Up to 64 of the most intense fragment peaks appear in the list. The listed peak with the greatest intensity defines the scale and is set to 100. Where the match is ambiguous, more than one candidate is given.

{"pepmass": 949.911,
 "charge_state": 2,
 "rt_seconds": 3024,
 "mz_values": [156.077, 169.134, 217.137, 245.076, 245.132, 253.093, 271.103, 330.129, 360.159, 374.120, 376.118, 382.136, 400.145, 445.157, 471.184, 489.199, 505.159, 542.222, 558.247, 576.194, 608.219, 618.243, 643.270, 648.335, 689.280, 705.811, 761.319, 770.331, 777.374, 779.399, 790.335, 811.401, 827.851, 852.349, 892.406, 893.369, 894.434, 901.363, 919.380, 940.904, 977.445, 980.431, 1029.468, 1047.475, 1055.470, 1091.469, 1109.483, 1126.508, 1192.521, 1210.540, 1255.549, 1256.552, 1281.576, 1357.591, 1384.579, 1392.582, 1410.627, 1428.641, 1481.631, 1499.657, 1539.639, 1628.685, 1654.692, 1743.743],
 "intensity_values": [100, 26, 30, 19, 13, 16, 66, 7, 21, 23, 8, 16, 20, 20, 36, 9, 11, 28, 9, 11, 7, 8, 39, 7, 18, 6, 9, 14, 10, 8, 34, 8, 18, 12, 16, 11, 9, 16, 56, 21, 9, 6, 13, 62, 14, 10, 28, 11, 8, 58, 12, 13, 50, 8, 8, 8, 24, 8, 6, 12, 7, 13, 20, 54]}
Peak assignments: y1 = 156.077; y2 = 271.103; y3 = 400.145; y4 = 471.184; y5 = 542.222; y6 = 643.270; y7 = 790.335; y8 = 919.380; y9 = 1047.475; y10 = 1210.540; y11 = 1281.576; y12 = 1410.627; y12^2 = 705.811; y13^2 = 770.331; y14 = 1654.692; y14^2 = 827.851; y15^2 = 893.369; b2 = 245.132; b3 = 360.159; b4 = 489.199; b5 = 618.243; b6 = 689.280; b7 = 852.349; b8 = 980.431; b9 = 1109.483; b10 = 1256.552; b11 = 1357.591; b12 = 1428.641; b13 = 1499.657; b15 = 1743.743; y2-H2O = 253.093; y3-H2O = 382.136; y8-H2O = 901.363; y9-H2O = 1029.468; y10-H2O = 1192.521; y13-H2O^2 = 761.319; b9-H2O = 1091.469; a2 = 217.137; parent-H2O^2 = 940.904; internal DE = 245.076; internal EEA = 330.129; internal DEE = 374.120; internal MDE = 376.118; internal DEEA = 445.157; internal MDEE = 505.159
Likeliest peptide: LMDEEAYKEFTAAEDH (99%)
Mods: none
Elemental formula: C82H119N19O31S
Calculated mass: 1897.8040 Da
Share of listed intensity explained: 85%
Cleavages seen: 15 of 15
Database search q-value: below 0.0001
Protein's organism: Sordaria macrospora
Precursor neutral mass: 1897.807 Da
Residues the ladder does not order: none

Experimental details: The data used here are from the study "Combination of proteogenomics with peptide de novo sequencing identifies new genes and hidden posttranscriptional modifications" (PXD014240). Organism of origin: Sordaria macrospora. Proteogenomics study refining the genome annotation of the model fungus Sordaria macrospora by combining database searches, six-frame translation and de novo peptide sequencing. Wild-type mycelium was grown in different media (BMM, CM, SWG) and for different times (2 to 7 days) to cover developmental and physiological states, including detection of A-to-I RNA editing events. enzyme=trypsin.